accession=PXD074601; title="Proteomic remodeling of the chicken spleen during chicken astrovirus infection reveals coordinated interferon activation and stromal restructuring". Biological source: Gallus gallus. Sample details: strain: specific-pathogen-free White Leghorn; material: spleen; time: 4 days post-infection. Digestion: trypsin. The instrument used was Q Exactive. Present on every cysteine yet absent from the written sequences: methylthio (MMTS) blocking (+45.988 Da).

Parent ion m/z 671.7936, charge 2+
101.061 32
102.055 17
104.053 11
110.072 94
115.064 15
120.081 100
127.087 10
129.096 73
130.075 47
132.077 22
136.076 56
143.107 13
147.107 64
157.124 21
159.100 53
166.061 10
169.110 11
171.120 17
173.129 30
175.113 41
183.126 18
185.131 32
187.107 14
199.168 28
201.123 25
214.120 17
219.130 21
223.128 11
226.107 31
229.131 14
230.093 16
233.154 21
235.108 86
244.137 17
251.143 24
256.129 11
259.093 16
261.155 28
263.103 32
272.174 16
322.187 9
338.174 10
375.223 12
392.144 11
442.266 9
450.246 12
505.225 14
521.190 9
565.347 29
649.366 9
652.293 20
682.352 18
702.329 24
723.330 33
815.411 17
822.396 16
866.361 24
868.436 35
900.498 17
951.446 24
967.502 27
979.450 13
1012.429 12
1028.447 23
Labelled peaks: 261.155 = y2 +NK, 505.225 = y4 +DE, 652.293 = y5 +F, 723.330 = y6 +A, 822.396 = y7 +V, 951.446 = y8 +E, 263.103 = b2 +N(+0.98)F, 392.144 = b3 +E, 521.190 = b4 +E, 235.108 = a2, 102.055 = immonium E, 120.081 = immonium F
Potential peptides:
1) N(+0.98)FEEVAFDENK (prob. 0.90)
Mass error: +0.1 ppm
Share of listed intensity explained: 24%
Bonds covered: 7 of 10
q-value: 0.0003
Order not shown by the fragments: N1-F2, D8-E9, N10-K11